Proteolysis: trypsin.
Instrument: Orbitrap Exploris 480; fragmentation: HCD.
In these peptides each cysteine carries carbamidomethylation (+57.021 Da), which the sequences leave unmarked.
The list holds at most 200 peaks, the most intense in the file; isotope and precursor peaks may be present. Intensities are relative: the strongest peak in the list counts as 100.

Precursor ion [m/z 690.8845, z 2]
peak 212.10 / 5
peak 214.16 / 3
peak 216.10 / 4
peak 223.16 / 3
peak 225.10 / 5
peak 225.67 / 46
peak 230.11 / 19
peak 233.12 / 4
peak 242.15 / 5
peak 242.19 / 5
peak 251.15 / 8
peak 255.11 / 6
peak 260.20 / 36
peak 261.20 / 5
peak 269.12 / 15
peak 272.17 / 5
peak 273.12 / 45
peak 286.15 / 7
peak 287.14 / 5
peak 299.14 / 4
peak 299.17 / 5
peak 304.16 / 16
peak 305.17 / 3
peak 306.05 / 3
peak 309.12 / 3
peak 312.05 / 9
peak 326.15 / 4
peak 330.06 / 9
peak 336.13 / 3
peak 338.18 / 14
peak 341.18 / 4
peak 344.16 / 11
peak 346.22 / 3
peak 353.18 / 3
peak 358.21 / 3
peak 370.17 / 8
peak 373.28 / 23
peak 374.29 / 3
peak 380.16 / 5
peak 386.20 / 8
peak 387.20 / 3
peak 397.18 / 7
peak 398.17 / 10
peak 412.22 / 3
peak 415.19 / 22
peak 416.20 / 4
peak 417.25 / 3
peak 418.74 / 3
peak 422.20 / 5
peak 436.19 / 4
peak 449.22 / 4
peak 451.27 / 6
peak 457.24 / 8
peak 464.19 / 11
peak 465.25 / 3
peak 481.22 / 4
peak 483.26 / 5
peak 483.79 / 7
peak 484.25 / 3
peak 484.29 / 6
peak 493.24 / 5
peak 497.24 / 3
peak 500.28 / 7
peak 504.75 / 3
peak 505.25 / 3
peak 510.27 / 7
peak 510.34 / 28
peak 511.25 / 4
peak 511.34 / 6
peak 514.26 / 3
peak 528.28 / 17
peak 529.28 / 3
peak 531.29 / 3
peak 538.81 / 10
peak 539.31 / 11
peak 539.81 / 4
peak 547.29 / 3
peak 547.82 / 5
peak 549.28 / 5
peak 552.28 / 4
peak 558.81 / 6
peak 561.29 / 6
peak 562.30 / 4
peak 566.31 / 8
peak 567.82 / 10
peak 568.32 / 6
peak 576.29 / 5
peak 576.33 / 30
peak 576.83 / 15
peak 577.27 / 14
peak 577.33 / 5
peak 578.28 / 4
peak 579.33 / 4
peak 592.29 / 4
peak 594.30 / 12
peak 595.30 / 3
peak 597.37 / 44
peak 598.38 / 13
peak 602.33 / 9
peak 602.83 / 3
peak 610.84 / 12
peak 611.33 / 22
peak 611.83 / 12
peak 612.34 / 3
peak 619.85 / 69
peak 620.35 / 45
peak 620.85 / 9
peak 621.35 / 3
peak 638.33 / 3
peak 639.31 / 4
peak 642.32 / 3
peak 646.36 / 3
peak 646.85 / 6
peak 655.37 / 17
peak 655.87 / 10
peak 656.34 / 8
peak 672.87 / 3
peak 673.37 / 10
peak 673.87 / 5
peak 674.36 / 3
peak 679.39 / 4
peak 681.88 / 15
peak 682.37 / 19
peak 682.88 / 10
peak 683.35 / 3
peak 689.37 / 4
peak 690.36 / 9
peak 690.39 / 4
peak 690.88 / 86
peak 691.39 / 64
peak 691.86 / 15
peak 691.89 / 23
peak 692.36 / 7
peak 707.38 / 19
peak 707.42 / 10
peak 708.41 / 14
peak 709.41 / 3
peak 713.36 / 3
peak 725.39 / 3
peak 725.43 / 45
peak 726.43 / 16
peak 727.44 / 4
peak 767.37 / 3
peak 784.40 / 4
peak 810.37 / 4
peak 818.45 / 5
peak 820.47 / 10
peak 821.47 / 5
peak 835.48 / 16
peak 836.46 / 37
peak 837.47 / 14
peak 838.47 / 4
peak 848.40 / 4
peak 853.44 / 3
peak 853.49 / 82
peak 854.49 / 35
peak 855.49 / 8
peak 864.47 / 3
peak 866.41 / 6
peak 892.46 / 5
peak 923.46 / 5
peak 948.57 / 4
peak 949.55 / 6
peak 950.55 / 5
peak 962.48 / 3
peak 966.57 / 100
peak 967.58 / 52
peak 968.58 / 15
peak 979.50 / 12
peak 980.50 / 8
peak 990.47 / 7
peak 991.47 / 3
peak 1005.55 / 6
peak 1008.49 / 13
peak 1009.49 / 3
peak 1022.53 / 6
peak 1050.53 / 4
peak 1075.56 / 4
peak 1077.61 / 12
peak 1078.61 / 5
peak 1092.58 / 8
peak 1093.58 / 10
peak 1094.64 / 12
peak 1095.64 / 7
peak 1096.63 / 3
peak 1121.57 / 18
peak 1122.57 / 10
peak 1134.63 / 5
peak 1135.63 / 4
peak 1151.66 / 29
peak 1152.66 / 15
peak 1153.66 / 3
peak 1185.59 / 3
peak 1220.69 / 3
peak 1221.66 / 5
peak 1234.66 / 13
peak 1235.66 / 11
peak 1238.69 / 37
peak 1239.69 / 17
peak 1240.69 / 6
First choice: AASGQLQQSHLLK, 0.99
PTMs: none
Elemental formula: C59H101N19O19
Calculated mass: 1379.7521 Da
Error: +1.7 ppm
Share of listed intensity explained: 78%
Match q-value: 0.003
Measured neutral mass: 1379.754 Da
Residues the ladder does not order: none
Peak annotations: b3-H2O at 212.10 | internal-QL-CO at 214.16 | internal-QS at 216.10 | internal-HL-CO at 223.16 | internal-SH at 225.10 | b3 at 230.11 | internal-QL at 242.15 | y2-H2O at 242.19 | internal-HL at 251.15 | internal-SGQ-H2O at 255.11 | y2 at 260.20 | y2 iso1 at 261.20 | b4-H2O at 269.12 | internal-SGQ at 273.12 | b4 at 287.14 | internal-GQL at 299.17 | internal-QQS-H2O at 326.15 | internal-SHL at 338.18 | internal-QQS at 344.16 | y3 at 373.28 | y3 iso1 at 374.29 | internal-SGQL at 386.20 | a5 at 387.20 | b5-H2O at 397.18 | b5-NH3 at 398.17 | b5 at 415.19 | b5 iso1 at 416.20 | y7-NH3(2+) at 418.74 | internal-SHLL at 451.27 | internal-LQQS at 457.24 | internal-QQSH at 481.22 | y8(2+) at 483.79 | y8(2+) iso1 at 484.29 | a6 at 500.28 | b10(2+) at 504.75 | b10(2+) iso1 at 505.25 | b6-H2O at 510.27 | y4 at 510.34 | b6-NH3 at 511.25 | y4 iso1 at 511.34 | b6 at 528.28 | b6 iso1 at 529.28 | y9-H2O(2+) at 538.81 | y9-NH3(2+) at 539.31 | y9-NH3(2+) iso1 at 539.81 | y9(2+) at 547.82 | b11-H2O(2+) at 552.28 | b11(2+) at 561.29 | y10-NH3(2+) at 567.82 | y10-NH3(2+) iso1 at 568.32 | y10(2+) at 576.33 | y10(2+) iso1 at 576.83 | y10(2+) iso2 at 577.33 | y5 at 597.37 | y5 iso1 at 598.38 | y11-H2O(2+) at 610.84 | y11-NH3(2+) at 611.33 | y11-NH3(2+) iso1 at 611.83 | y11-NH3(2+) iso2 at 612.34 | y11(2+) at 619.85 | y11(2+) iso1 at 620.35 | y11(2+) iso2 at 620.85 | y11(2+) iso3 at 621.35 | b7-H2O at 638.33 | b7-NH3 at 639.31 | y12-H2O(2+) at 646.36 | y12-NH3(2+) at 646.85 | y12(2+) at 655.37 | y12(2+) iso1 at 655.87 | b7 at 656.34 | precursor-H2O(2+) at 681.88 | precursor-NH3(2+) at 682.37 | precursor(2+) at 690.88 | precursor(2+) iso1 at 691.39 | precursor(2+) iso2 at 691.89 | y6-H2O at 707.42 | y6-NH3 at 708.41 | y6-NH3 iso1 at 709.41 | y6 at 725.43 | y6 iso1 at 726.43 | y6 iso2 at 727.44 | b8-NH3 at 767.37 | b8 at 784.40 | y7-H2O at 835.48 | y7-NH3 at 836.46 | y7-NH3 iso1 at 837.47 | y7-NH3 iso2 at 838.47 | y7 at 853.49 | y7 iso1 at 854.49 | y7 iso2 at 855.49 | y8-H2O at 948.57 | y8-NH3 at 949.55 | y8-NH3 iso1 at 950.55 | y8 at 966.57 | y8 iso1 at 967.58 | y8 iso2 at 968.58 | a10 at 980.50 | b10-H2O at 990.47 | b10-H2O iso1 at 991.47 | b10 at 1008.49 | b10 iso1 at 1009.49 | y9-NH3 at 1077.61 | y9-NH3 iso1 at 1078.61 | a11 at 1093.58 | y9 at 1094.64 | y9 iso1 at 1095.64 | y9 iso2 at 1096.63 | b11 at 1121.57 | b11 iso1 at 1122.57 | y10-NH3 at 1134.63 | y10-NH3 iso1 at 1135.63 | y10 at 1151.66 | y10 iso1 at 1152.66 | y10 iso2 at 1153.66 | y11-H2O at 1220.69 | y11-NH3 at 1221.66 | b12 at 1234.66 | b12 iso1 at 1235.66 | y11 at 1238.69 | y11 iso1 at 1239.69 | y11 iso2 at 1240.69